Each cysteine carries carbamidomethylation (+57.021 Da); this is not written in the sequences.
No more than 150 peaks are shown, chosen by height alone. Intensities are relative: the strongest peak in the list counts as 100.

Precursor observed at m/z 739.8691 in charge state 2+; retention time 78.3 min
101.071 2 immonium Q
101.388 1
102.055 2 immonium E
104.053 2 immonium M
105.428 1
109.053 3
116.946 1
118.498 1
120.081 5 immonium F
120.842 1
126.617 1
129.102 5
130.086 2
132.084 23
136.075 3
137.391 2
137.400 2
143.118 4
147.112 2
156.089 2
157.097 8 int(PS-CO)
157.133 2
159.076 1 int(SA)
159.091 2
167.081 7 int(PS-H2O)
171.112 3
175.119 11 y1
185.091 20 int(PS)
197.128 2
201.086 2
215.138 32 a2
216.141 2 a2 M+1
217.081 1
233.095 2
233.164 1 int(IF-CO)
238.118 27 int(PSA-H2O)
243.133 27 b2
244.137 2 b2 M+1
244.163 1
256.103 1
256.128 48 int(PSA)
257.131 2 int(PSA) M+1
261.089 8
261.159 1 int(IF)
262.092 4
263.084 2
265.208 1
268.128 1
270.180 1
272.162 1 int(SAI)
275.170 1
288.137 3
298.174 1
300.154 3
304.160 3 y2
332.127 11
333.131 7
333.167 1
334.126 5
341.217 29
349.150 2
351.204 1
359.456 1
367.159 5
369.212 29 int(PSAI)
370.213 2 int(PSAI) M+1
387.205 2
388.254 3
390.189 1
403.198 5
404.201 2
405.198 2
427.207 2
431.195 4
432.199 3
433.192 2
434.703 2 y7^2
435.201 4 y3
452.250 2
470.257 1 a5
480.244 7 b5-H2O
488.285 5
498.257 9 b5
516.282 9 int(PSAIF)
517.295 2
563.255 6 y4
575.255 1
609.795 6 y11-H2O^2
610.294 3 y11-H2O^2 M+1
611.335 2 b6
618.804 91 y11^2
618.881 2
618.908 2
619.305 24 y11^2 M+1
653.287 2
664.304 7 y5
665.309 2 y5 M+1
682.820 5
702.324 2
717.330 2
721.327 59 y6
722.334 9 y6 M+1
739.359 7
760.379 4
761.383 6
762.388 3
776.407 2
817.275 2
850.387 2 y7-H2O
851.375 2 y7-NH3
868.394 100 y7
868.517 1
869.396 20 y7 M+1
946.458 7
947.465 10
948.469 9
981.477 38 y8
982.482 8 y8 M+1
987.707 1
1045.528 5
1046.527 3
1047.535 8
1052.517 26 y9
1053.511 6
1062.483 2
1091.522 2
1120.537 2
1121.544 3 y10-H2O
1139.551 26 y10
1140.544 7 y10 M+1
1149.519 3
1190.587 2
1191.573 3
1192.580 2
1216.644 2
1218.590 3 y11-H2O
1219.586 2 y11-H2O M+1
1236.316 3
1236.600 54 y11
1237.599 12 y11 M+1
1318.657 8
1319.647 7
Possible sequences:
- IEPSAIFGTQMER: 99%
Molecular formula: C64H103N17O21S
Mass error: +0.1 ppm
Backbone bonds with an ion: 11 of 12
Precursor neutral mass: 1477.724 Da
Order taken from the database: I1-E2
Another precursor seems to contribute: MEAVVWGGEELGAK/2 at m/z 738.36, with y1 147.112, b2 261.089, y3 275.170, b3 332.127, y4 388.254, b4 431.195, y5 517.295, y8 760.379, y9 946.458, y10 1045.528

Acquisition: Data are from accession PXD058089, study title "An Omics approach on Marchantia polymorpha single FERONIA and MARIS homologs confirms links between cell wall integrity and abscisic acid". The specimen is from Marchantia polymorpha. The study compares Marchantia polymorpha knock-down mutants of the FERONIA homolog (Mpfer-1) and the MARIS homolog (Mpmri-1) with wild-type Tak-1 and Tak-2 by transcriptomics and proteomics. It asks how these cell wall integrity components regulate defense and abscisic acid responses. Recorded for this sample: run type: fraction series; material: thallus with rhizoids; pooled conditions: Tak-1, Tak-2, Mpfer-1, Mpmri-1; extract: strong cation exchange fractionation; fraction: SCX fraction 6. Proteins were subjected to digestion with trypsin. Acquisition details: instrument Q Exactive Plus, fragmentation HCD.